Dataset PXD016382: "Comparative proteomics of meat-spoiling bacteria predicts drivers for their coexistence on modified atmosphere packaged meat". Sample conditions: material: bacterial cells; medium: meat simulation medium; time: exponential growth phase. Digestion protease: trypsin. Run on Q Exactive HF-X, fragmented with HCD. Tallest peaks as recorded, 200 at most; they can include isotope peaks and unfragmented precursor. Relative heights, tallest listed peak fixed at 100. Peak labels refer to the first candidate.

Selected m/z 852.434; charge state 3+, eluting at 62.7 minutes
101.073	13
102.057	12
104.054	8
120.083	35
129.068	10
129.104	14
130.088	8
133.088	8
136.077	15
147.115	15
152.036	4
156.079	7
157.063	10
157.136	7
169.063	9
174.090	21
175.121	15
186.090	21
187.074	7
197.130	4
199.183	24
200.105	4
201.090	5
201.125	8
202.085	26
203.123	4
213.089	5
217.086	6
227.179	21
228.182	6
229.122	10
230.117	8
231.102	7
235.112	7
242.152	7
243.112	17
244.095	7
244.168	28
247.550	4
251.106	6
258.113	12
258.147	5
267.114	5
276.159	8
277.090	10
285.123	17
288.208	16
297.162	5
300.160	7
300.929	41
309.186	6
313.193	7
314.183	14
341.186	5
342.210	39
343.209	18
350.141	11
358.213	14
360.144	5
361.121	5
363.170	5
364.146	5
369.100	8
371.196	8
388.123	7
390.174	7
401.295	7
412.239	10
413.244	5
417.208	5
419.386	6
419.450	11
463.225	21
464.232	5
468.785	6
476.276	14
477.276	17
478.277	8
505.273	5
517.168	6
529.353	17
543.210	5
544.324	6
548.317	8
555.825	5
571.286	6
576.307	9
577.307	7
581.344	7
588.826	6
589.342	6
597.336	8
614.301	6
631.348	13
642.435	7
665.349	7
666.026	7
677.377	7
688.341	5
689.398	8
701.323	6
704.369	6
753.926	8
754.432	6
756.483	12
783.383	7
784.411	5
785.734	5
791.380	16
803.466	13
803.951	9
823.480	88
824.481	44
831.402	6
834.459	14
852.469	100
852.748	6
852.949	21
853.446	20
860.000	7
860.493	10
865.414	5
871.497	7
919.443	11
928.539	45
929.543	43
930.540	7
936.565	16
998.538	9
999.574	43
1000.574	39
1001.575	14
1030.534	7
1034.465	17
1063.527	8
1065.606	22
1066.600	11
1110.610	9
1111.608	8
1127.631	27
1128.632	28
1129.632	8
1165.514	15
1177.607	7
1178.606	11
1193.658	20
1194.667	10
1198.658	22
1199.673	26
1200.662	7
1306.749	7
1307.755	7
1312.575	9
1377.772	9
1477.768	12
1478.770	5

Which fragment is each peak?
y1 +K 147.115; y2 +E 276.159; y4 +TV 476.276; y7 +PHI 823.480; y7²⁺ 412.239; y8 +I 936.565; y8²⁺ 468.785; y9 +E 1065.606; y10 +Q 1193.658; y10²⁺ 597.336; y11 +L 1306.749; y12 +A 1377.772; y12²⁺ 689.398; y13²⁺ +E 753.926; y14²⁺ +V 803.466; y15²⁺ +L 860.000; y20²⁺ 1177.607; b2 +NS 202.085; y1-H2O 129.104; y1-NH3 130.088; y2-H2O 258.147; y10-NH3²⁺ 588.826; b3-H2O 285.123; b5-H2O 543.210; a2 174.090; int. VEA 300.160; int. ALQ 313.193; int. TEE 360.144; int. LQE 371.196; int. M(ox)EL 390.174; int. LVEA 413.244; immonium Q 101.073; immonium E 102.057; immonium M 104.054; y13²⁺ isotope 754.432; y7 isotope 824.481; y9 isotope 1066.600; y10 isotope 1194.667; y11 isotope 1307.755

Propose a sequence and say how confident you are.
NSTEEM(ox)ELVEALQEIPHITVEK
Certainty: 0.99
Looks chimeric with: LLDYAQAGDNIGALLR (2+), giving y1 175.121; b2 227.179; y2 288.208; y3 401.295; b4 505.273; y5 529.353; b5 576.307; y6 642.435; b6 704.369; y7 756.483; y10 999.574; y11 1127.631